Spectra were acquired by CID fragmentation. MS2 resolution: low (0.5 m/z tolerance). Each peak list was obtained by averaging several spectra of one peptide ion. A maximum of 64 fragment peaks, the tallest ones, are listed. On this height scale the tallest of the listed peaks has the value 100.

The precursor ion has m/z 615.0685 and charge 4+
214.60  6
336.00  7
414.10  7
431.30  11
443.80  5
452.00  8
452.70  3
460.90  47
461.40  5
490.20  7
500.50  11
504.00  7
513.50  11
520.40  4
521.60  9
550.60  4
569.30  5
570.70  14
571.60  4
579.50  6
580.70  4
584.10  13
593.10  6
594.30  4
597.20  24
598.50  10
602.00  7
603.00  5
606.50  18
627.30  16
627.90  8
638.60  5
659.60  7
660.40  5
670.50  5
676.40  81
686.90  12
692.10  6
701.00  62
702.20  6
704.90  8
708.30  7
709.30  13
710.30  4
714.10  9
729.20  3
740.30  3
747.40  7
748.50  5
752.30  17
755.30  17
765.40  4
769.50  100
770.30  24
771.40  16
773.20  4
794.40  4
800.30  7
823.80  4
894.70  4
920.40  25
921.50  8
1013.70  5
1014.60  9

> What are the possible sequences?
1. RRDLEIEEVLFHPNYDINGK (confidence 99%)

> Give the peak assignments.
mz,ion
431.30,y4
460.90,y8^2
513.50,b12^3
521.60,b8^2
570.70,b9^2
627.30,b10^2
676.40,b16^3
701.00,b11^2
709.30,y6
710.30,y6+i
714.10,b17^3
752.30,b18^3
769.50,b12^2
920.40,y8
921.50,y8+i

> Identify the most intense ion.
Peak at m/z 769.50, assigned b12^2: the first 12 residues (RRDLEIEEVLFH), charge 2+.

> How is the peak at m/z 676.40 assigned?
m/z 676.40 is labelled b16^3, which refers to the first 16 residues (RRDLEIEEVLFHPNYD), charge 3+.

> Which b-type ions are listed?
b8, b9, b10, b11, b12, b16, b17 and b18.

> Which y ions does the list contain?
y4, y6 and y8.